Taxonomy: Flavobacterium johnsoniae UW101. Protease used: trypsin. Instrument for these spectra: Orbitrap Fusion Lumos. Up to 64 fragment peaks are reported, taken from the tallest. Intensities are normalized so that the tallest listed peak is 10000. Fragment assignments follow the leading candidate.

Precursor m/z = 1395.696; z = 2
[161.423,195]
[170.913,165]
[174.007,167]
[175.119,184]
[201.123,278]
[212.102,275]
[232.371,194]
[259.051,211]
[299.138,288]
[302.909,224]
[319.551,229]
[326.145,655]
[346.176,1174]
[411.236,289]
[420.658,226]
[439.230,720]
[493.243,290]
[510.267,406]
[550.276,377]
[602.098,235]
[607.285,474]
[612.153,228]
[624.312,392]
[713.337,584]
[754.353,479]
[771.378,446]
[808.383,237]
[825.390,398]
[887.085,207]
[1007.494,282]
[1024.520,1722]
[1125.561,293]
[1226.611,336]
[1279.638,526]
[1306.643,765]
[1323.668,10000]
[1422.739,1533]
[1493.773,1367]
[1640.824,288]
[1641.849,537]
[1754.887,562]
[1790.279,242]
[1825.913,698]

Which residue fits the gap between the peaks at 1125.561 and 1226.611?
The interval measures 101.050 and matches threonine (T), residue mass 101.048.

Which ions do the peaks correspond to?
y1+ +R 175.119 | y4+ +NFN 550.276 | y5+ +Y 713.337 | y8+ +PTI 1024.520 | y9+ +T 1125.561 | y10+ +T 1226.611 | y11+ +P 1323.668 | y12+ +V 1422.739 | y13+ +A 1493.773 | y14+ +F 1640.824 | y15+ +N 1754.887 | y16+ +A 1825.913 | b2+ +VT 201.123 | b5+ +YYP 624.312 | y8-NH3+ 1007.494 | y11-NH3+ 1306.643 | b3-H2O+ 346.176 | internal PN 212.102 | internal PNN 326.145 | internal PNNL 439.230 | internal PNNLA 510.267

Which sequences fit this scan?
VTYYPNNLANFAVPTTPTIYNFNR
Confidence in the match: 0.99

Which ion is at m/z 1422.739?
Peak at m/z 1422.739, assigned y12+: the last 12 residues (VPTTPTIYNFNR), charge 1+.

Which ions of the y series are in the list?
y1, y4, y5, y8, y9, y10, y11, y12, y13, y14, y15 and y16.

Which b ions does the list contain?
b2 and b5.